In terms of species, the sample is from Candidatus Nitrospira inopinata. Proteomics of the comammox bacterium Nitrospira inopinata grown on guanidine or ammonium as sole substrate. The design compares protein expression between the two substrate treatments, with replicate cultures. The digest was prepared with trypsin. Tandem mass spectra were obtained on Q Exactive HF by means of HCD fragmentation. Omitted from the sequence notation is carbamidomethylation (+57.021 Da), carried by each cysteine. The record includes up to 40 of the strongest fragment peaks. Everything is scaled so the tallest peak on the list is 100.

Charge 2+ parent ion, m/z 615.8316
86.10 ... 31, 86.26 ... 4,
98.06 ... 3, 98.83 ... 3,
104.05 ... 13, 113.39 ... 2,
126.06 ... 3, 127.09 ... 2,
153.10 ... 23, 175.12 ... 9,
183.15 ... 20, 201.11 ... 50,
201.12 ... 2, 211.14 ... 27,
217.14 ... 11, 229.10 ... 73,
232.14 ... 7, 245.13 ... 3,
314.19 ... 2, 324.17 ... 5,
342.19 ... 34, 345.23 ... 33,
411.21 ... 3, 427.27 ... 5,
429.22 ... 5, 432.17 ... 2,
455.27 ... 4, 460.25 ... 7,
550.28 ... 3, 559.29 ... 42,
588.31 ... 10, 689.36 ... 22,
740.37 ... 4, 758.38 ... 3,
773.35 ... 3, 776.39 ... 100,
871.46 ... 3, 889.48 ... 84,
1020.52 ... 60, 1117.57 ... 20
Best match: IPMISTQDIGR
Chance of being right: 99%
Lower-ranked matches: n/a
Chemical formula: C52H91N15O17S
Error: +3.9 ppm
Matched intensity: 93%
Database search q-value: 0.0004
Taxon: Candidatus Nitrospira
Observed mass: 1229.649 Da
Residues whose order the peaks leave open: none
Peak assignments:
86.10 ... 31 (immonium L/I), 86.26 ... 4 (unassigned),
98.06 ... 3 (unassigned), 98.83 ... 3 (unassigned),
104.05 ... 13 (immonium M), 113.39 ... 2 (unassigned),
126.06 ... 3 (unassigned), 127.09 ... 2 (unassigned),
153.10 ... 23 (unassigned), 175.12 ... 9 (y(1)),
183.15 ... 20 (a(2)), 201.11 ... 50 (PM-CO internal),
201.12 ... 2 (IS internal), 211.14 ... 27 (b(2)),
217.14 ... 11 (MI-CO internal), 229.10 ... 73 (PM internal),
232.14 ... 7 (y(2)), 245.13 ... 3 (MI internal),
314.19 ... 2 (a(3)), 324.17 ... 5 (b(3)-H2O),
342.19 ... 34 (b(3)), 345.23 ... 33 (y(3)),
411.21 ... 3 (unassigned), 427.27 ... 5 (a(4)),
429.22 ... 5 (PMIS internal), 432.17 ... 2 (STQD internal),
455.27 ... 4 (b(4)), 460.25 ... 7 (y(4)),
550.28 ... 3 (y(10)-H2O++), 559.29 ... 42 (y(10)++),
588.31 ... 10 (y(5)), 689.36 ... 22 (y(6)),
740.37 ... 4 (unassigned), 758.38 ... 3 (y(7)-H2O),
773.35 ... 3 (unassigned), 776.39 ... 100 (y(7)),
871.46 ... 3 (y(8)-H2O), 889.48 ... 84 (y(8)),
1020.52 ... 60 (y(9)), 1117.57 ... 20 (y(10))